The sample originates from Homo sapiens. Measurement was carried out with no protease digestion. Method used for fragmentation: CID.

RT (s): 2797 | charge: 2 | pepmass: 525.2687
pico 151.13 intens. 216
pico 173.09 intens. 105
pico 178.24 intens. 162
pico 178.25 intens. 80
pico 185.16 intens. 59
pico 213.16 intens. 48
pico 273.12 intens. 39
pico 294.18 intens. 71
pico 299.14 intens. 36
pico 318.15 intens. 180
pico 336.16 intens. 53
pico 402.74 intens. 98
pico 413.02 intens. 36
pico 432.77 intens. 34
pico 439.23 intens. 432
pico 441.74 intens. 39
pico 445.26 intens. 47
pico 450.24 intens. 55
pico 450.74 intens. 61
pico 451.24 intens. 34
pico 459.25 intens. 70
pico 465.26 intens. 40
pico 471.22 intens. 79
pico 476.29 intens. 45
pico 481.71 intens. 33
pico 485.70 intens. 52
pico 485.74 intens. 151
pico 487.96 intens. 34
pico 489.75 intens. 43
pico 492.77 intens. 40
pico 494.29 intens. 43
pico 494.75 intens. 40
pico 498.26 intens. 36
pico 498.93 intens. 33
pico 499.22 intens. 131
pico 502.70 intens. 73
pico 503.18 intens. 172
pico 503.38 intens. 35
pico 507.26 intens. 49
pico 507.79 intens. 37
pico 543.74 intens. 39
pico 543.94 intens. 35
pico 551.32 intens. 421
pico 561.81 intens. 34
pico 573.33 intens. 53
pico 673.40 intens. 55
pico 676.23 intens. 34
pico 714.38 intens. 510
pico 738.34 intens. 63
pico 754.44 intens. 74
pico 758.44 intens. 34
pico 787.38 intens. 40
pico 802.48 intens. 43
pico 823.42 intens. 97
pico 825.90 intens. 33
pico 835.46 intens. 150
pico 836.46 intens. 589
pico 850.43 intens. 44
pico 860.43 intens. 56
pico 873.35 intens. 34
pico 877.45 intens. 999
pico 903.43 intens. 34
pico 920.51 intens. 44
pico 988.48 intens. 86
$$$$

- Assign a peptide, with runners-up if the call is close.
  ATYYGSLFK
Confidence in the match: 99%

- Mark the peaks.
  y7 877.45 | y6 714.38 | y7++ 439.23 | y5 551.32 | b3-H2O 318.15 | b4 499.22 | b2 173.09 | a4 471.22 | y2 294.18 | b7-H2O 738.34 | b3 336.16 | y4 494.29 | y8++ 489.75 | b8 903.43

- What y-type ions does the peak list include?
  y2, y4, y5, y6, y7 and y8.

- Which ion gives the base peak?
  mz=877.45; ion=y7; description=the last 7 residues (YYGSLFK), charge 1+

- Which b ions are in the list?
  b2, b3, b4 and b8.

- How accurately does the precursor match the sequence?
  That is an error of -0.1 ppm, since the calculated m/z is 525.2687.